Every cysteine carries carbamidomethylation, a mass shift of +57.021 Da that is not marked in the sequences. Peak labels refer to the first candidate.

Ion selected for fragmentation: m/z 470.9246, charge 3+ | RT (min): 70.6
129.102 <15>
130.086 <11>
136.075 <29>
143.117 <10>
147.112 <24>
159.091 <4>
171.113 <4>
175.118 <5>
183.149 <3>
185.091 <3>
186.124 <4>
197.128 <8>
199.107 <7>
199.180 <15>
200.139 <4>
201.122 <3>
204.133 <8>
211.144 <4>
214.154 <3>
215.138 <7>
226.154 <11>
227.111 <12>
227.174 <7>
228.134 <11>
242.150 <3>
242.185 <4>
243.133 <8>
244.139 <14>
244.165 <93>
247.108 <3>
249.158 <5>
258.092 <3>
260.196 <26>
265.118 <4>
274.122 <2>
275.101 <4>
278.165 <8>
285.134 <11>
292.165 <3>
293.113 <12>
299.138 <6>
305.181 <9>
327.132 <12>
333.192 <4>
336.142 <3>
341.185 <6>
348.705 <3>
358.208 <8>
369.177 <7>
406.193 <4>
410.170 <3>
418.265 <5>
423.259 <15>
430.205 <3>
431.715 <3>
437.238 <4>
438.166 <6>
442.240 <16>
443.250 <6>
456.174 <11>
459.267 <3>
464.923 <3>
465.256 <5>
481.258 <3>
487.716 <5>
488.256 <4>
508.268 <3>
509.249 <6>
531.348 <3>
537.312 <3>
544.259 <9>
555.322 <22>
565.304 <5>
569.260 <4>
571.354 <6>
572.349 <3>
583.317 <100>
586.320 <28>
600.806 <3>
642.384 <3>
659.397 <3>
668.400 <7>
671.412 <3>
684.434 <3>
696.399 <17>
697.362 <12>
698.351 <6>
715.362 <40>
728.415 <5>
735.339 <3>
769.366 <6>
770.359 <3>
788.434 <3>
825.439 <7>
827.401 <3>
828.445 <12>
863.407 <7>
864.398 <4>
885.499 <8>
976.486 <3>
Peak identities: b5 (583.317); y5 (715.362); imm Y (136.075); y4 (586.320); y2 (260.196); y1 (147.112); a5 (555.322); b6 (696.399); y1-H2O (129.102); internal LL-CO (199.180); y3 (423.259); b2 (244.139); internal EY (293.113); y6 (828.445); internal YY (327.132); b2-NH3 (227.111); internal EYY (456.174); y1-NH3 (130.086); internal EL (243.133); internal EL-CO (215.138); b7 (825.439); internal LL (227.174); internal EYY-H2O (438.166); internal YY-CO (299.138); b5-H2O (565.304); internal LEYY (569.260); internal EY-CO (265.118); internal EY-H2O (275.101); y2-H2O (242.185); internal LEY (406.193); precursor-H2O+++ (464.923); b6++ (348.705); b5++ (292.165)
Top hit: SRPELLEYYIK - 99%
Modified residues: none
Monoisotopic mass: 1409.7555 Da
Precursor mass error: -2.5 ppm
Taxon: Homo sapiens
Precursor neutral mass: 1409.752 Da

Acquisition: The sample originates from Homo sapiens. Recorded for this sample: material: retinal pigment epithelium, organelle-enriched fraction; clinical group: early AMD (Minnesota Grading System stage 2). Proteins were cut into peptides with trypsin. Recorded on Orbitrap Fusion Lumos.